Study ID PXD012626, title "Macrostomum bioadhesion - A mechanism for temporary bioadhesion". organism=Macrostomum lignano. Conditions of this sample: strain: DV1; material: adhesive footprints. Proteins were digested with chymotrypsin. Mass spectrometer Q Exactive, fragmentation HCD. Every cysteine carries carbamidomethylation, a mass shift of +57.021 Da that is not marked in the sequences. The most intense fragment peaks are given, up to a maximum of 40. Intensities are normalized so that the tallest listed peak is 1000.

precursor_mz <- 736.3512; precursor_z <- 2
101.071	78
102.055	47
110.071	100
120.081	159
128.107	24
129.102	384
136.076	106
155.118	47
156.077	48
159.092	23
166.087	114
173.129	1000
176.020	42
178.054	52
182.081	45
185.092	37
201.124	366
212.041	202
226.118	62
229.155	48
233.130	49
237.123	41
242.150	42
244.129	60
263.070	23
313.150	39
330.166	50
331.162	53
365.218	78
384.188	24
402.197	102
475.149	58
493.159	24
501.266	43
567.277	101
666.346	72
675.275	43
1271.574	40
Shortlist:
- TVETDM[+15.9949]IVSDKAF (prob. 0.99)
Monoisotopic mass: 1470.6912 Da
Explained intensity: 60%
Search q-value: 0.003
What each peak is: 102.055: immonium E | 120.081: immonium F | 166.087: y1 | 173.129: a2 | 201.124: b2 | 237.123: y2 | 244.129: int DK | 263.070: int DM[+15.9949] | 313.150: int SDK-H2O | 330.166: b3 | 331.162: int SDK | 365.218: y3 | 402.197: int SDKA | 493.159: int ETDM[+15.9949] | 567.277: y5 | 666.346: y6 | 1271.574: y11